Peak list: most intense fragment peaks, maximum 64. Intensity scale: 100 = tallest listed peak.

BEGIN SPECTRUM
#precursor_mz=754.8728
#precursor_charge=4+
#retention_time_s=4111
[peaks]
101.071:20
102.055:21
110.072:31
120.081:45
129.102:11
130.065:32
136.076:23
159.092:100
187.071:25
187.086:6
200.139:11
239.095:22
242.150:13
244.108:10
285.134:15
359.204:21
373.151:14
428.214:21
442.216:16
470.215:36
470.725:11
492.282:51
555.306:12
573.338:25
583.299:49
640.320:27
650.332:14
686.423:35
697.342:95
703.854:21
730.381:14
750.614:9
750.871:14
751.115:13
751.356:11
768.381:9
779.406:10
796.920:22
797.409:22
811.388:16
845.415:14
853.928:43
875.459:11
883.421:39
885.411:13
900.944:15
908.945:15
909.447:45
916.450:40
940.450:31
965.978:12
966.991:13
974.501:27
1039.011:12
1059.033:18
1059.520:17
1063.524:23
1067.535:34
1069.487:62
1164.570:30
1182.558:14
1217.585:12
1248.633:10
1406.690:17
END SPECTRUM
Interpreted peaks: 101.071 [imm(Q)]; 102.055 [imm(E)]; 110.072 [imm(H)]; 120.081 [imm(F)]; 159.092 [imm(W)]; 187.071 [internal-GE]; 242.150 [internal-LQ]; 244.108 [internal-GW]; 285.134 [b2]; 373.151 [internal-WGE]; 428.214 [internal-GELQ]; 442.216 [b8(2+)]; 470.215 [b4]; 470.725 [b9(2+)]; 555.306 [a5]; 583.299 [b5]; 640.320 [b6]; 697.342 [b7]; 750.614 [parent-NH3(4+)]; 750.871 [parent-NH3(4+)+i]; 751.115 [parent-NH3(4+)+2i]; 853.928 [y15(2+)]; 883.421 [b8]; 909.447 [y16-NH3(2+)]; 940.450 [b9]; 974.501 [y17(2+)]; 1059.033 [y19-NH3(2+)]; 1067.535 [y19(2+)]; 1069.487 [b10]; 1164.570 [b11-H2O]; 1182.558 [b11]
Proposed peptide: HFNALGGWGELQN[Deamidated]SVKTFGETHPFTKL
Confidence in the match: 70%
Next best: HFNALGGWGELQ[Deamidated]NSVKTFGETHPFTKL 15%
The doubt is over which residue is modified.
Protein: Leukotriene A-4 hydrolase (LTA4H, P09960) | Protein's organism: Homo sapiens | Measured neutral mass: 3015.462 Da

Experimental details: The sample comes from Homo sapiens. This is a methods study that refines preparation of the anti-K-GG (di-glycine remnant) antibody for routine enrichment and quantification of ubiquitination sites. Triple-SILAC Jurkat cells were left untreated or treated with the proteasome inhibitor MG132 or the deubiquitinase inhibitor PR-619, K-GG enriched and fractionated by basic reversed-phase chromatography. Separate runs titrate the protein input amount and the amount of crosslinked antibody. Sample conditions: strain: Jurkat; extract: K-GG peptide immunoprecipitation; method: SILAC triple labelling (light/medium/heavy), basic reversed-phase fractionation; fraction: basic reversed-phase fraction 3. Ions fragmented via HCD.